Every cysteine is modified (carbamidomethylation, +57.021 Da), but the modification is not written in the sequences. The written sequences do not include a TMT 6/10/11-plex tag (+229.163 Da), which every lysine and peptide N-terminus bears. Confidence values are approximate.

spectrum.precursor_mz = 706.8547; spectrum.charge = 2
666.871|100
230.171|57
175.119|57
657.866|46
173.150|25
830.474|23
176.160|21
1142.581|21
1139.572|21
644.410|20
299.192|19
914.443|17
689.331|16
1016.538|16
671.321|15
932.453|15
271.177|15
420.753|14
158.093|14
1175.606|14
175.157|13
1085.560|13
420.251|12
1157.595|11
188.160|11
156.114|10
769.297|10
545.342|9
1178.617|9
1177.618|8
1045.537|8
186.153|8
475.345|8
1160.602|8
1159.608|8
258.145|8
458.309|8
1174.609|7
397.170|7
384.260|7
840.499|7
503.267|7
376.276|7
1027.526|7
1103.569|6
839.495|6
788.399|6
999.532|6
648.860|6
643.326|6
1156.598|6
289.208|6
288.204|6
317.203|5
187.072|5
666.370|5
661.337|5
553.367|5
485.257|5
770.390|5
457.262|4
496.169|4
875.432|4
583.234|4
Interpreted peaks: 158.093 y1-NH3 | 175.119 y1 | 230.171 cleaved tag | 258.145 int. SGL | 271.177 y2-NH3 | 288.204 y2 | 384.260 y3-NH3 | 397.170 b1 | 458.309 y4 | 485.257 b3-H3PO4 | 545.342 y5 | 583.234 b3 | 644.410 y6 | 657.866 precursor-H3PO4++ | 671.321 b5-H3PO4 | 769.297 b5 | 770.390 b6-H3PO4 | 830.474 y8 | 914.443 b8-H3PO4 | 1016.538 y10 | 1027.526 b9-H3PO4
Peptide candidates:
1. S(+79.97)GEGEVSGLLR (0.99)
Mods: phosphorylation on S1; Molecular formula: C53[13C]4H99N15[15N]O23P; Theoretical neutral mass: 1411.6911 Da; Mass error: +2.6 ppm; Protein: Transcription intermediary factor 1-beta (Trim28, Q62318); Location: 473-483

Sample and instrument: Sample: Mus musculus. The study asks which phosphorylation sites in mouse cortical neurons depend on the kinase SLK. Cultured neurons were transduced with control or shRNA against Slk lentivirus (5 replicates each), TMT10plex-labelled, combined, phospho-enriched and fractionated, so each run holds all conditions mixed. Experimental condition: material: cultured cortical neurons; time: 14-15 days in vitro; medium: Basal Medium Eagle with B-27, FBS, glucose, L-glutamine; extract: phosphopeptide enrichment; mixed conditions: control vector (channels 126-128C) and Slk knockdown shRNA (channels 129N-131). Proteins were cut into peptides with trypsin. Mass spectrometer Q Exactive, fragmentation HCD.